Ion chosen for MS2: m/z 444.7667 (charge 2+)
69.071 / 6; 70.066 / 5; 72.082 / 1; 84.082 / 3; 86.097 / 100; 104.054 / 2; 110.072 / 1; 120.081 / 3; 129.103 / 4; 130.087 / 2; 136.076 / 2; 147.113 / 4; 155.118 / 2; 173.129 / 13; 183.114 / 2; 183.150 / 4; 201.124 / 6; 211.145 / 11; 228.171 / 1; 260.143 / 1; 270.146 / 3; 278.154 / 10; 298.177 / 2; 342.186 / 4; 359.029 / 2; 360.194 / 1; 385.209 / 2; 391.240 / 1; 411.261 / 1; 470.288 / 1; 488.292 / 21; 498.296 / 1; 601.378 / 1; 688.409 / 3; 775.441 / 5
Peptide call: ISSLPLMK, probability 99%
Molecular formula: C40H73N9O11S | Mass error: +4.3 ppm | Share of listed intensity explained: 91% | Bond coverage: 7 of 7 | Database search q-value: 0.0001 | Measured neutral mass: 887.519 Da
Peak assignments:
70.066 immonium P
84.082 immonium K-NH3
86.097 immonium L/I
104.054 immonium M
129.103 y1-H2O
130.087 y1-NH3
147.113 y1
173.129 a2
183.114 b2-H2O
183.150 internal LP-CO
201.124 b2
211.145 internal LP
260.143 y2-H2O
270.146 b3-H2O
278.154 y2
298.177 internal SLP
342.186 internal PLM
385.209 internal SSLP
391.240 y3
411.261 internal SLPL
488.292 y4
498.296 b5
601.378 y5
688.409 y6
775.441 y7

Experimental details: The study's record names Candidatus Kuenenia stuttgartensis and Candidatus Brocadia sapporoensis. Recorded for this sample: material: enrichment culture biomass. Digested with trypsin. The instrument was Q Exactive, and the fragmentation method was HCD.